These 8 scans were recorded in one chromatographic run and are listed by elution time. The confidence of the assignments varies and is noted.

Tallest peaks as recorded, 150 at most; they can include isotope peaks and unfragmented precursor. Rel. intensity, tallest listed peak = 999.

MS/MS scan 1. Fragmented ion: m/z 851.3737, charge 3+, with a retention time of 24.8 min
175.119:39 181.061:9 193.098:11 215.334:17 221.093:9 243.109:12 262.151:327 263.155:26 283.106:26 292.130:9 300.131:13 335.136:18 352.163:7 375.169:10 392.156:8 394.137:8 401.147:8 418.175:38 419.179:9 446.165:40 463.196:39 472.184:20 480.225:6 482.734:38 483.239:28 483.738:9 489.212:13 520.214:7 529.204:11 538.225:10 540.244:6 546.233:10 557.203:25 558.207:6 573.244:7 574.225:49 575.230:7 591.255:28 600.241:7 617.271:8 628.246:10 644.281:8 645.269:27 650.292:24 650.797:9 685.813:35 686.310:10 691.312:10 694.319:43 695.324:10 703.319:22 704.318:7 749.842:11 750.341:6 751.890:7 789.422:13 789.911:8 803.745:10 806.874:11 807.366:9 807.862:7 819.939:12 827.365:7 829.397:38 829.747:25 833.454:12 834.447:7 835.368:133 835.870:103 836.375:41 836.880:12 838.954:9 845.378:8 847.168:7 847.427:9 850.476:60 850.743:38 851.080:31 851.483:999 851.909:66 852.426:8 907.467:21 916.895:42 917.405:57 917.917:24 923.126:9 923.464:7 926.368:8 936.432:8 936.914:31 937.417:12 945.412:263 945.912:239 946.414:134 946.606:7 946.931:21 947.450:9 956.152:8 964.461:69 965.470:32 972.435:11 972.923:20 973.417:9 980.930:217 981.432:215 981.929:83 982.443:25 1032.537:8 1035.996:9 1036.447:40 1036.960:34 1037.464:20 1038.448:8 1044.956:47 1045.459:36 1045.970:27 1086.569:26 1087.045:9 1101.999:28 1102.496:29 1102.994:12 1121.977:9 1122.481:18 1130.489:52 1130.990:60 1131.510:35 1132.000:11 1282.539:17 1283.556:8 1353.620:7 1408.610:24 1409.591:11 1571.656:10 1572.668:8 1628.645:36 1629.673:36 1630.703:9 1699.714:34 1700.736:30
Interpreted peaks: -
Putative peptide: none found

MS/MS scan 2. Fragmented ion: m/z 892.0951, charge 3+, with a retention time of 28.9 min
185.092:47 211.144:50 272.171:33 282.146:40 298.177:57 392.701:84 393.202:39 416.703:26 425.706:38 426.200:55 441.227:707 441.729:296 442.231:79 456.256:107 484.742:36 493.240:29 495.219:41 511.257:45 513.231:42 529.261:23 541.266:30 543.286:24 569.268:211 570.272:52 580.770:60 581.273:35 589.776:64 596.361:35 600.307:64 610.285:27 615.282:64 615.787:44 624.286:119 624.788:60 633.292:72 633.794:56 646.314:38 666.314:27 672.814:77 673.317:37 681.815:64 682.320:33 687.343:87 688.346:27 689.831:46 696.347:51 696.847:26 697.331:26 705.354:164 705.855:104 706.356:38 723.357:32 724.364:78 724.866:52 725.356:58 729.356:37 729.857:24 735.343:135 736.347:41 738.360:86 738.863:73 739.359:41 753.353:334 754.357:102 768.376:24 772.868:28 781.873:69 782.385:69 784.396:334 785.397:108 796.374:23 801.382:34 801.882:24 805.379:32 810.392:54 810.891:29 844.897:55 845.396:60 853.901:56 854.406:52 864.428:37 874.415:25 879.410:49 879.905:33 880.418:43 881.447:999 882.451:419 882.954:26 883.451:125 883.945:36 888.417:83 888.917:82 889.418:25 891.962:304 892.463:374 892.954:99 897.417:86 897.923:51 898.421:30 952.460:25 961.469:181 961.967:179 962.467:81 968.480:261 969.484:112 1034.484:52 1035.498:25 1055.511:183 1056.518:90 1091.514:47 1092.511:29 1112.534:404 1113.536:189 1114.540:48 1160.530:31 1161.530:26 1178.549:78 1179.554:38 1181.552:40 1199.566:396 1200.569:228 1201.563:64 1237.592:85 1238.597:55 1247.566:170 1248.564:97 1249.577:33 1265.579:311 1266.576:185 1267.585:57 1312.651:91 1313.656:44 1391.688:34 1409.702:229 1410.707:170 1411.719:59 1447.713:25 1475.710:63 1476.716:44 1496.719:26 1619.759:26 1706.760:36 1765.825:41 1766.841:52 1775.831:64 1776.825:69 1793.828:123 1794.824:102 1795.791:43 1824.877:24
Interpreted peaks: -
Putative peptide: unidentified

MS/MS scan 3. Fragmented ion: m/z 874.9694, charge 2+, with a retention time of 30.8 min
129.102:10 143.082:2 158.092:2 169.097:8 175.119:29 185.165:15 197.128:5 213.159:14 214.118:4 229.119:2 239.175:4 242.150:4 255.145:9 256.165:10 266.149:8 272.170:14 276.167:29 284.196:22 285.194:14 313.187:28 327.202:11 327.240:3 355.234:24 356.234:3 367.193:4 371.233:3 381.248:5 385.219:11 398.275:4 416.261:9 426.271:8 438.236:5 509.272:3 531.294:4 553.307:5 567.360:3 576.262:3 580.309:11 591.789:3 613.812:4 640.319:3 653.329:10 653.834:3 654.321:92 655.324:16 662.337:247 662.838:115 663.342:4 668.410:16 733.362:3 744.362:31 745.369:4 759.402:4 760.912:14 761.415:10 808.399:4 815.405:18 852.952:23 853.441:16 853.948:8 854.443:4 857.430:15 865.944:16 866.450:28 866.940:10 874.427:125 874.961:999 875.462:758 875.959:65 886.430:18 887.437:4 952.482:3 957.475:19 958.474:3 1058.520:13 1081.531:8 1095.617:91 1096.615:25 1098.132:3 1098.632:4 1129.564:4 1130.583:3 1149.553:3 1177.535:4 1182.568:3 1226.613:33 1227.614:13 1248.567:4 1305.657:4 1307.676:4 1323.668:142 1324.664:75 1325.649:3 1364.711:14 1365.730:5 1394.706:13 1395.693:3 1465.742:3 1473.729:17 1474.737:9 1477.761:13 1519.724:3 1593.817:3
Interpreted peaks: y(1) +R at 175.119; y(8) at 744.362; y(9) +A at 815.405; y(10) +A at 886.430; y(11) +A at 957.475; y(12) +T at 1058.520; y(13) +A at 1129.564; y(14) +P at 1226.613; y(14)++ at 613.812; y(15) +P at 1323.668; y(15)++ at 662.337; y(16) +A at 1394.706; y(17) +A at 1465.742; b(2) +VI at 213.159; b(3) +A at 284.196; b(4) +A at 355.234; b(5) +A at 426.271; y(1)-NH3 at 158.092; y(15)-H2O at 1305.657; y(15)-H2O++ at 653.329; a(2) at 185.165; a(4) at 327.240; a(5) at 398.275; precursor-NH3++ at 866.450; internal AA at 143.082; internal AP at 169.097; internal AAA at 214.118; internal IAA at 256.165; internal APP at 266.149; internal IAAA at 327.202; internal PPATA at 438.236; internal PPATAA at 509.272; b(4) 13C at 356.234; y(15)-H2O++ 13C at 653.834; y(15)++ 13C at 662.838; y(15)++ 13C2 at 663.342; y(8) 13C at 745.369; y(10) 13C at 887.437; y(11) 13C at 958.474; y(14) 13C at 1227.614; y(15) 13C at 1324.664
Putative peptide: VIAAAPPATAAAPASAGGER
Confidence: very high, 99%
Theoretical neutral mass: 1747.9217 Da | Intensity explained: 27% | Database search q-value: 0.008 | From protein: Aspartate--tRNA(Asp/Asn) ligase (aspS, Q0RRF5)

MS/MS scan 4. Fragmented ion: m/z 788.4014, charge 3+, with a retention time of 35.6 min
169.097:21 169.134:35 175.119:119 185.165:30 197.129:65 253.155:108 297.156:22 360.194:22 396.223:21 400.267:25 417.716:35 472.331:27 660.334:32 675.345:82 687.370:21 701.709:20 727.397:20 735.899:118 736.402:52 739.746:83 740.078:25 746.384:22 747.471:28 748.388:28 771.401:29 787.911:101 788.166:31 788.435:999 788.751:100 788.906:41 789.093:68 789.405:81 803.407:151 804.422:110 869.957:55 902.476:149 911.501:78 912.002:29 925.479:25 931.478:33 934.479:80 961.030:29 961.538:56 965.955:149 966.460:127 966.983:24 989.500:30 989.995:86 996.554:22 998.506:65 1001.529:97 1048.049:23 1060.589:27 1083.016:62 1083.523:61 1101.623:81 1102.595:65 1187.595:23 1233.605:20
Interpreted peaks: -
Putative peptide: unidentified

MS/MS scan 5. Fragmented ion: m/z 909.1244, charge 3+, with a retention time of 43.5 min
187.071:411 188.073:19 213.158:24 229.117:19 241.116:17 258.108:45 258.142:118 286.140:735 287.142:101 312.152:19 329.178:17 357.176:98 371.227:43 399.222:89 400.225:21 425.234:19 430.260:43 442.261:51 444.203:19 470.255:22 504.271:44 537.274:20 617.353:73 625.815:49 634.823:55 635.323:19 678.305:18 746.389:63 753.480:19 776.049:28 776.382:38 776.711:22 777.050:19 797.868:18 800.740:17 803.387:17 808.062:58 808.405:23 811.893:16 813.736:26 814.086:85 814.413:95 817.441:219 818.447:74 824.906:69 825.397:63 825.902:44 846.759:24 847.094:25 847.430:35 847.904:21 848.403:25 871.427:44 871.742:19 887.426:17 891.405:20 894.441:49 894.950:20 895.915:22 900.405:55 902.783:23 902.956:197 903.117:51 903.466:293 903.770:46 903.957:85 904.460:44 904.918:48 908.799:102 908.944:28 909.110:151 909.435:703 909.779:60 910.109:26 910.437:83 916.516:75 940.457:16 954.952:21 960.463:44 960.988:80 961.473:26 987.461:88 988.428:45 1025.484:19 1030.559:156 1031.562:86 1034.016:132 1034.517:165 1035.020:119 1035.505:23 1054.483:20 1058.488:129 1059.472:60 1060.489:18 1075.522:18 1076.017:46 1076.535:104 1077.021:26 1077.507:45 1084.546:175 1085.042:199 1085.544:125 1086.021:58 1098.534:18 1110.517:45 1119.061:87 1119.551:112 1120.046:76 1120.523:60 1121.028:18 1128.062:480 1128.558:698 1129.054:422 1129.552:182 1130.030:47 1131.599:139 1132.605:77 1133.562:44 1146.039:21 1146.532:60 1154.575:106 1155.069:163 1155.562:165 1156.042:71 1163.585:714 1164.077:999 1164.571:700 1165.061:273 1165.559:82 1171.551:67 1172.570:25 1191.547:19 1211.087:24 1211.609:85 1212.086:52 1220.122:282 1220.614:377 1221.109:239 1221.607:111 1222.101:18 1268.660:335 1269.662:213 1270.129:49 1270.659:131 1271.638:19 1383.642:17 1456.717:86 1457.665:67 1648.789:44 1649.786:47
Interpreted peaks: -
Putative peptide: none found
Seems to contain ions of: GEVIASTFDRPPADHTNVAELSIER (3+, m/z 908.79): b(2) at 187.071; b(3) at 286.140; b(4) at 399.222; y(7) at 817.441; y(9) at 1030.559; b(10) at 1076.535; y(10) at 1131.599; y(11) at 1268.660

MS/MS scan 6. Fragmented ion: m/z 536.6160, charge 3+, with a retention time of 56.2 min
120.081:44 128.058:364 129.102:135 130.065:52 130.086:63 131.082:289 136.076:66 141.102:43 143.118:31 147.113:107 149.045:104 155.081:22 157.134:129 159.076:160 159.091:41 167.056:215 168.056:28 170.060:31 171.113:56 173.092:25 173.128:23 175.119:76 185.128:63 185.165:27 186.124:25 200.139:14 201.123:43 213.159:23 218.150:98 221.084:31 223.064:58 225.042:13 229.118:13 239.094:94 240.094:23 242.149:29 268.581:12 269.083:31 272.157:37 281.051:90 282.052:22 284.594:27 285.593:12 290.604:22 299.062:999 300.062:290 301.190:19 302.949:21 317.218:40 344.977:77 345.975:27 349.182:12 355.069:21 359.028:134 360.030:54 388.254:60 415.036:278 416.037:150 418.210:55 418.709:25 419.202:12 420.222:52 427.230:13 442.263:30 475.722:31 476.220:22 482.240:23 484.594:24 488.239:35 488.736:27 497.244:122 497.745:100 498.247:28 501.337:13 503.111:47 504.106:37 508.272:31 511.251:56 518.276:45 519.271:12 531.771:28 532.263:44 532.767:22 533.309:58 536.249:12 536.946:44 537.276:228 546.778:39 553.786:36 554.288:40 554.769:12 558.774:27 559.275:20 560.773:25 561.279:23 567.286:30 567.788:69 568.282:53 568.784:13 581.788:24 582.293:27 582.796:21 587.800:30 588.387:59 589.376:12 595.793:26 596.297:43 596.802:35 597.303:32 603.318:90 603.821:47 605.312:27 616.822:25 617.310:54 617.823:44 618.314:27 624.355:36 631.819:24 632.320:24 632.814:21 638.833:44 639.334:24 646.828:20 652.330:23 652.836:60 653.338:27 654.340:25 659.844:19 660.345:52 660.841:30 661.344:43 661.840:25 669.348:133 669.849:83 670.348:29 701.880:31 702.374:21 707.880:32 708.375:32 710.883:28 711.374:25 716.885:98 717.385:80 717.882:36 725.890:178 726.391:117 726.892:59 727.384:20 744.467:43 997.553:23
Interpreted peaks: -
Putative peptide: unknown

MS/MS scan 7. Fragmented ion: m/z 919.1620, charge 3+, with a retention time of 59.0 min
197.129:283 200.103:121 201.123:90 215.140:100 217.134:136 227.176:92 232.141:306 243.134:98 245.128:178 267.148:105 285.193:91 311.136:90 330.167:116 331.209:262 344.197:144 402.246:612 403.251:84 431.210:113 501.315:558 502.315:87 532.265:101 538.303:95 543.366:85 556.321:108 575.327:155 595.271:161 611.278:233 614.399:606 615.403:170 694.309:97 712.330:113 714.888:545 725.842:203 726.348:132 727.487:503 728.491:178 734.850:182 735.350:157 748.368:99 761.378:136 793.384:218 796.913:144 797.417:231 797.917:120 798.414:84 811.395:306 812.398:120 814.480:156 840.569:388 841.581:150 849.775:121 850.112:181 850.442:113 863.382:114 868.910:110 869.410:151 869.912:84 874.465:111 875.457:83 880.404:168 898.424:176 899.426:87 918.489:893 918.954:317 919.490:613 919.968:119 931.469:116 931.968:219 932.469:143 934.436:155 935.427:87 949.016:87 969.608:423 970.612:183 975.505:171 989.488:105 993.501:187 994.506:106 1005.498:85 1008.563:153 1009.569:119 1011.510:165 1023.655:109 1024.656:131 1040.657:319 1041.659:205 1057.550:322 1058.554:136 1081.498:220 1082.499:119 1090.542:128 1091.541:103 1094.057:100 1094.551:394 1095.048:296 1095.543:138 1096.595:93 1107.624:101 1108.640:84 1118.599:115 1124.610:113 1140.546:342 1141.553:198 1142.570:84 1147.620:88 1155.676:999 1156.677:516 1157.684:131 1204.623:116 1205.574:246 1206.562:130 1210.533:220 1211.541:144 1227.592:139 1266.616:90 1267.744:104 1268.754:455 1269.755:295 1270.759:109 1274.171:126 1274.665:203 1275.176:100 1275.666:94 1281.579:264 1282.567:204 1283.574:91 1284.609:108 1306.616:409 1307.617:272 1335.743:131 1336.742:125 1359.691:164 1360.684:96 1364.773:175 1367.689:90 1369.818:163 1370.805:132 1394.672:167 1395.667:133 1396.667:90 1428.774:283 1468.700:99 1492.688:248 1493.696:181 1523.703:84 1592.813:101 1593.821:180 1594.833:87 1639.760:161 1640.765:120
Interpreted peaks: -
Putative peptide: unknown
Seems to contain ions of: VPFWTDDTIADALTDR (2+, m/z 918.44): b(2) at 197.129; b(3) at 344.197; y(7) at 761.378; y(8) at 874.465; y(9) at 975.505; y(10) at 1090.542; y(12) at 1306.616; y(13) at 1492.688; y(14) at 1639.760

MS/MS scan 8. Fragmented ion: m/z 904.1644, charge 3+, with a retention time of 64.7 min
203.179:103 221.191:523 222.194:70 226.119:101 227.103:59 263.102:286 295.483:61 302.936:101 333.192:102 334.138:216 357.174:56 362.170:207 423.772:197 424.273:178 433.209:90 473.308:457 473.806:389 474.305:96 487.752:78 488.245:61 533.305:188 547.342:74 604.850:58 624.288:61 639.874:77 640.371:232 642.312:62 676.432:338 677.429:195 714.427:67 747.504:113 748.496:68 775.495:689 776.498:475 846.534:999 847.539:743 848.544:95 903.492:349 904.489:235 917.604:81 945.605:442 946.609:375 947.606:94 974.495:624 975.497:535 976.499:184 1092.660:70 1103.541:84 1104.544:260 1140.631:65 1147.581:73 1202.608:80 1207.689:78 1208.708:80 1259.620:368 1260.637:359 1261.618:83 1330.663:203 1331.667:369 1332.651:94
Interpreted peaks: -
Putative peptide: none found

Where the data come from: Species of origin: Frankia alni ACN14a. Proteomic profiling of the nitrogen-fixing actinobacterium Frankia alni ACN14a to define proteins involved in its molecular dialogue with its actinorhizal plant host. Sample conditions: strain: ACN14a. Protease: trypsin. The instrument was Q Exactive.